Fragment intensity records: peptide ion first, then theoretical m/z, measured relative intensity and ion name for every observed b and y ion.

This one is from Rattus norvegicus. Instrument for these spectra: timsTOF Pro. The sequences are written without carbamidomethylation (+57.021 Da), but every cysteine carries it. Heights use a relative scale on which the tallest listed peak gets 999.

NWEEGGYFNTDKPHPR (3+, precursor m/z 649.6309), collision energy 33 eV
272.172: 104 y2
301.130: 559 b2
482.752: 254 y8^2+
506.283: 352 y4
634.378: 487 y5
666.328: 300 y11^2+
694.839: 890 y12^2+
749.405: 777 y6
759.360: 357 y13^2+
823.882: 999 y14^2+
850.453: 321 y7
964.496: 300 y8

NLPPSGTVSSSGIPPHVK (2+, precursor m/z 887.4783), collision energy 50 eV
325.187: 969 b3
480.293: 597 y4
577.346: 999 y5
766.409: 537 b8
1008.547: 626 y10
1449.770: 283 y15
1546.822: 522 y16

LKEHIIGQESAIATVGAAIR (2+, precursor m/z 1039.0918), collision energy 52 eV
508.288: 863 b4
586.367: 636 y6
621.372: 999 b5
687.415: 919 y7
734.456: 386 b6
758.452: 261 y8
919.536: 760 b8
1029.605: 431 y11
1048.579: 420 b9
1158.648: 704 y12
1286.706: 636 y13
1456.812: 601 y15

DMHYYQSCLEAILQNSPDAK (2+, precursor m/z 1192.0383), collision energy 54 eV
218.150: 627 y2
384.134: 999 b3
430.230: 651 y4
517.262: 542 y5
547.197: 999 b4
631.305: 496 y6
710.260: 666 b5
759.363: 434 y7
838.319: 612 b6
872.447: 294 y8
925.351: 85 b7
985.531: 333 y9
1056.568: 666 y10
1185.611: 163 y11
1198.466: 434 b9
1398.545: 287 b11
1458.726: 155 y13

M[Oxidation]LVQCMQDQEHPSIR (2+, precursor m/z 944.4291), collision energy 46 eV
360.195: 639 b3
472.288: 918 y4
488.254: 267 b4
609.347: 999 y5
738.389: 546 y6
779.325: 662 b6
866.448: 779 y7
1109.533: 105 y9
1279.512: 267 b10
1400.604: 627 y11
1528.663: 662 y12

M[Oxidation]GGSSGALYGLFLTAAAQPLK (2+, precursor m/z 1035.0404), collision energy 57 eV
262.086: 627 b3
357.250: 693 y3
436.150: 715 b5
485.308: 430 y4
564.208: 583 b7
627.382: 350 y6
677.292: 445 b8
698.420: 656 y7
799.467: 175 y8
840.356: 438 b9
912.551: 999 y9
1010.461: 66 b11
1059.620: 328 y10
1157.530: 146 b12
1172.704: 430 y11
1229.725: 394 y12
1371.661: 292 b14
1392.789: 408 y13
1505.873: 321 y14

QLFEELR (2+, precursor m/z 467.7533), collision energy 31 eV
288.203: 613 y2
417.246: 401 y3
546.288: 999 y4
693.357: 417 y5
806.441: 363 y6

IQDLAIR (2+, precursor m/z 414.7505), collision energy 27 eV
288.203: 443 y2
357.177: 359 b3
359.240: 389 y3
472.324: 719 y4
587.351: 394 y5
715.410: 999 y6

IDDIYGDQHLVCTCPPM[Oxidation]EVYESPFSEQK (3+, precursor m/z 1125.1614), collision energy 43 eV
344.145: 566 b3
457.229: 424 b4
735.367: 521 y6
822.399: 97 y7
842.382: 999 y14^2+
951.442: 469 y8
1052.937: 840 y17^2+
1057.458: 442 b9
1080.955: 831 b18^2+
1102.471: 424 y18^2+
1114.505: 858 y9
1130.490: 875 b19^2+
1213.573: 221 y10
1269.611: 690 b11
1276.543: 521 b21^2+
1342.616: 195 y11
1690.720: 177 b14

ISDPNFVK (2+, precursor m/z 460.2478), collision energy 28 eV
316.150: 999 b3
393.250: 999 y3
507.293: 740 y4
604.345: 876 y5
719.372: 876 y6
773.383: 382 b7
806.404: 863 y7

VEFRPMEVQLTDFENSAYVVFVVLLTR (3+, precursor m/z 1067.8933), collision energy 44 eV
502.335: 101 y4
532.288: 831 b4
700.472: 618 y6
740.930: 573 y13^2+
760.381: 303 b6
847.540: 326 y7
861.414: 999 b14^2+
918.435: 707 b15^2+
946.608: 730 y8
961.951: 741 b16^2+
987.023: 842 y17^2+
988.492: 573 b8
1045.677: 674 y9
1079.001: 808 b18^2+
1128.536: 483 b19^2+
1178.070: 123 b20^2+
1208.740: 146 y10
1251.604: 988 b21^2+
1279.777: 584 y11